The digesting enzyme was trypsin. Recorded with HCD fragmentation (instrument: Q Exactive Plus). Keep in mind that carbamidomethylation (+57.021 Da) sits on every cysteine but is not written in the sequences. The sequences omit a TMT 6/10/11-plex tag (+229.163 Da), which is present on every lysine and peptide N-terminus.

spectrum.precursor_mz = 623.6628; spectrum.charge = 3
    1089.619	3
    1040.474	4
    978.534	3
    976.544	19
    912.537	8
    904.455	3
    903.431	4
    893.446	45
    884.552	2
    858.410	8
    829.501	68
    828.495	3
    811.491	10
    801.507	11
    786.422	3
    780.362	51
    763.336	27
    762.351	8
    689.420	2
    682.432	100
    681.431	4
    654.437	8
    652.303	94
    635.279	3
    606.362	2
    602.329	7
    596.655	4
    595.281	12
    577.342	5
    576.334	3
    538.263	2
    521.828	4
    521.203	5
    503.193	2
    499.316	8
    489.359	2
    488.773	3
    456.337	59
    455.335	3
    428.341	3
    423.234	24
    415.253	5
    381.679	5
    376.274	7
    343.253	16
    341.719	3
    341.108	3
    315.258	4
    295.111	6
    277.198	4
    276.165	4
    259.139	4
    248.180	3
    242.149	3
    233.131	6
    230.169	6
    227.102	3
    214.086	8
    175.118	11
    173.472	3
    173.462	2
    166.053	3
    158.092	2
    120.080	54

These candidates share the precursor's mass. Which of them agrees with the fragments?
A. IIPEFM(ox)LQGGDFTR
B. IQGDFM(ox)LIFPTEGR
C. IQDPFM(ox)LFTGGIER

A.

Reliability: secure, 99%
Peak annotations:
mz,ion
175.118,y1
276.165,y2
423.234,y3
538.263,y4
595.281,y5
652.303,y6
780.362,y7
893.446,y8
1040.474,y9
343.253,b1
456.337,b2
682.432,b4
829.501,b5
976.544,b6
1089.619,b7
158.092,y1-NH3
259.139,y2-NH3
635.279,y6-NH3
762.351,y7-H2O
763.336,y7-NH3
381.679,y7-H2O²⁺
811.491,b5-H2O
912.537,b6-CH4SO
315.258,a1
428.341,a2
654.437,a4
801.507,a5
602.329,p-CH4SO³⁺
227.102,int(PE)
242.149,int(LQ)
295.111,int(FM(ox))
521.203,int(PEFM(ox))
120.080,imm. F
230.169,tag ion